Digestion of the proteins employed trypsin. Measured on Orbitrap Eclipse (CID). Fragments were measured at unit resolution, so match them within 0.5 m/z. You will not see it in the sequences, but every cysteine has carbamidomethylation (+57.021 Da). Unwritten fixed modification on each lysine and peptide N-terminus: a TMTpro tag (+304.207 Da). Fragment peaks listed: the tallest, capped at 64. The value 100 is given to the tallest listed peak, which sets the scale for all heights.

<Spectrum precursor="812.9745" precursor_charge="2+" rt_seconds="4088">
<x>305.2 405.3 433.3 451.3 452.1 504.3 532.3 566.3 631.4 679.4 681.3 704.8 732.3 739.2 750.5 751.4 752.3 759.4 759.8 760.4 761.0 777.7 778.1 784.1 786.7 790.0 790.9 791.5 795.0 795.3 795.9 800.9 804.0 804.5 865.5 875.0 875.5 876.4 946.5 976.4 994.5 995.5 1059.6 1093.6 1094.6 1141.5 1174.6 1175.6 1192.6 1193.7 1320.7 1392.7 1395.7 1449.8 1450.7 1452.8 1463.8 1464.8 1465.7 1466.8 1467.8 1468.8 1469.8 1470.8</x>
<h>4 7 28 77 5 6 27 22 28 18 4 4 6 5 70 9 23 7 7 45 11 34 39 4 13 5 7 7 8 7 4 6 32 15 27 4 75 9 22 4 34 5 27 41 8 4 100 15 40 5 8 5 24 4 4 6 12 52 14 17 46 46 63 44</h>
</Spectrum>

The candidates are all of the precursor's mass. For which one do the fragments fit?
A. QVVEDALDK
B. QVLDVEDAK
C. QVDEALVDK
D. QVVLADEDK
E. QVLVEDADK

Option A: QVVEDALDK.

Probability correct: 99%
Fragment ions:
mz,ion
405.3,a1
433.3,b1
451.3,y1
504.3,a2
532.3,b2
566.3,y2
631.4,b3
679.4,y3
750.5,y4
751.4,y4 isotope
760.4,b4
804.0,precursor-H2O++
865.5,y5
875.5,b5
876.4,b5 isotope
946.5,b6
976.4,y6-H2O
994.5,y6
995.5,y6 isotope
1059.6,b7
1093.6,y7
1094.6,y7 isotope
1174.6,b8
1192.6,y8
1193.7,y8 isotope